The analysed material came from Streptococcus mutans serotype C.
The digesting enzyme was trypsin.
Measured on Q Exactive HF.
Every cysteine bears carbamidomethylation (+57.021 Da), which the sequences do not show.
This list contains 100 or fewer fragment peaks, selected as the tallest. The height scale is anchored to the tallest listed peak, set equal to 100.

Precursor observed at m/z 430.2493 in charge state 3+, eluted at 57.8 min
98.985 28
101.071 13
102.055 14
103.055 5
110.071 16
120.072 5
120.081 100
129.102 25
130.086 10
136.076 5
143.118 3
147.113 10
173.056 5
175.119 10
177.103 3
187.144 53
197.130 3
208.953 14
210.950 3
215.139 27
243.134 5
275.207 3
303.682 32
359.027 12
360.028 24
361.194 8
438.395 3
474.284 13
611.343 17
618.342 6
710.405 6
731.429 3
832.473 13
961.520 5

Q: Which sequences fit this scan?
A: TILETIEDVKK
Confidence in the match: 99%
Other possibilities: -

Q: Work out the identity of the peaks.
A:
- 102.06: imm E
- 129.10: y1-H2O
- 130.09: y1-NH3
- 147.11: y1
- 187.14: a2
- 197.13: b2-H2O
- 215.14: b2
- 275.21: y2
- 618.34: y5
- 731.43: y6
- 832.47: y7
- 961.52: y8

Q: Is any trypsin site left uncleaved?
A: 1; cleavage was missed after K10.

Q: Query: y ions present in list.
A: y1, y2, y5, y6, y7 and y8.

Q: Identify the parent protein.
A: Surfactin synthetase (bacA2, Q8DTJ7), residues 897 to 907.

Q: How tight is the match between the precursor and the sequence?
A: Error -1.9 ppm vs. calculated m/z 430.2501.